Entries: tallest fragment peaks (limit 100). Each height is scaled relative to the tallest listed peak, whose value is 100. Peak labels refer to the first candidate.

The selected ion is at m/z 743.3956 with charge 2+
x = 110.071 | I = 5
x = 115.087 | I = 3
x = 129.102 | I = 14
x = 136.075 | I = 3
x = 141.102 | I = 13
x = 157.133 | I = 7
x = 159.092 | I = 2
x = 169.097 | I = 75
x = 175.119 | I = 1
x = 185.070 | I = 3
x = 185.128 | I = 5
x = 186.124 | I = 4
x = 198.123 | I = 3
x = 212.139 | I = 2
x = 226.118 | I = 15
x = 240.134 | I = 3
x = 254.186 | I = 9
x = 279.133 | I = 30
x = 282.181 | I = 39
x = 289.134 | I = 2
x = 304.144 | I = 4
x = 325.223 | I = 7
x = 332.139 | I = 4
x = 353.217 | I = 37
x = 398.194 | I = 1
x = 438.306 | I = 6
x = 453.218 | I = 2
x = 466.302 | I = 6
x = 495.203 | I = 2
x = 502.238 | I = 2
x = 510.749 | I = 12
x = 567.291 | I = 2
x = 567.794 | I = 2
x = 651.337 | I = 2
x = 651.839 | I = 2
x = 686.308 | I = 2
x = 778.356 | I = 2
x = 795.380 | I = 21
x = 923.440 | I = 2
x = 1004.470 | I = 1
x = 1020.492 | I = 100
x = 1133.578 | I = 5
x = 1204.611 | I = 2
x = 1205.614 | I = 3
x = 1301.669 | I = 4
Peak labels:
| m/z | ion |
|---|---|
| 175.119 | y1 +R |
| 795.380 | y6 |
| 398.194 | y6²⁺ |
| 923.440 | y7 +Q |
| 1020.492 | y8 +P |
| 510.749 | y8²⁺ |
| 1133.578 | y9 +I |
| 567.291 | y9²⁺ |
| 1204.611 | y10 +A |
| 1301.669 | y11 +P |
| 651.337 | y11²⁺ |
| 185.128 | b2 +AL |
| 282.181 | b3 +P |
| 353.217 | b4 +A |
| 466.302 | b5 +I |
| 778.356 | y6-NH3 |
| 453.218 | y7-H2O²⁺ |
| 502.238 | y8-NH3²⁺ |
| 157.133 | a2 |
| 254.186 | a3 |
| 325.223 | a4 |
| 438.306 | a5 |
| 141.102 | int. PA-CO |
| 169.097 | int. PA |
| 198.123 | int. PQ-CO |
| 226.118 | int. PQ |
| 136.075 | imm Y |
| 567.794 | y9²⁺ isotope |
| 651.839 | y11²⁺ isotope |
Shortlist:
  ALPAIPQPVC(+57.02)TYR, probability 0.99
Formula: C67H108N18O18S | Error: -2.9 ppm | Share of listed intensity explained: 82% | Backbone bonds with an ion: 7 of 12 | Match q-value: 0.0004 | Precursor neutral mass: 1484.777 Da | Order not fixed by the main ion series: A1-L2, P8-Y12

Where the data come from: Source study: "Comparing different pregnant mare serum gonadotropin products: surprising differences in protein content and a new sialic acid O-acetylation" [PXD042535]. Species of origin: Equus caballus. Enzyme: trypsin. Tandem mass spectra were obtained on Q Exactive.